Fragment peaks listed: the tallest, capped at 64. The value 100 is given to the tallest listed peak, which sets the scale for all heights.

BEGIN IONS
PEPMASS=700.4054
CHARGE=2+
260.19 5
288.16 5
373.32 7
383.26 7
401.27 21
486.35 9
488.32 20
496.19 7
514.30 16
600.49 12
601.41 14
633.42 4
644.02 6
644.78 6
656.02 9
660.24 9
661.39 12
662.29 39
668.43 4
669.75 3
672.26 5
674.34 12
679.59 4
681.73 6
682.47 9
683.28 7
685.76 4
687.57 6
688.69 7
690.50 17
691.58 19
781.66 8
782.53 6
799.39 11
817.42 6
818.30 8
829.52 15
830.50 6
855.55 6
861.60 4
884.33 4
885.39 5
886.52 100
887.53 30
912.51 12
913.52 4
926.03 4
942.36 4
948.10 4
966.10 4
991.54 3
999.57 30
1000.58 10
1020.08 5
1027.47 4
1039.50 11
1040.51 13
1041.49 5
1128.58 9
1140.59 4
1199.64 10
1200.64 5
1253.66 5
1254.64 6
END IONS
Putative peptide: ISAEIGEVIDLLK
ID confidence: 99%
Modifications: none
Calculated monoisotopic mass: 1398.7970 Da
Mass error: -0.5 ppm
Cleavages seen: 11 of 12
Species: Magallana gigas
Observed mass: 1398.796 Da
Peak labels: 260.19 (y2), 373.32 (y3), 488.32 (y4), 601.41 (y5), 829.52 (y7), 886.52 (y8), 999.57 (y9), 1128.58 (y10), 1199.64 (y11), 600.49 (y11++), 644.02 (y12++), 401.27 (b4), 514.30 (b5), 799.39 (b8), 912.51 (b9), 1027.47 (b10), 1140.59 (b11), 1253.66 (b12), 682.47 (y6-H2O), 383.26 (b4-H2O), 496.19 (b5-H2O), 486.35 (a5), 691.58 (prec-H2O++), 830.50 (y7 isotope), 887.53 (y8 isotope), 913.52 (b9 isotope), 1000.58 (y9 isotope), 1200.64 (y11 isotope)

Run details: The analysed material came from Magallana gigas. Conditions of this sample: material: gill mitochondria; extract: phosphoprotein-enriched mitochondrial proteins. The digesting enzyme was trypsin. Fragment m/z values are accurate only to about 0.5.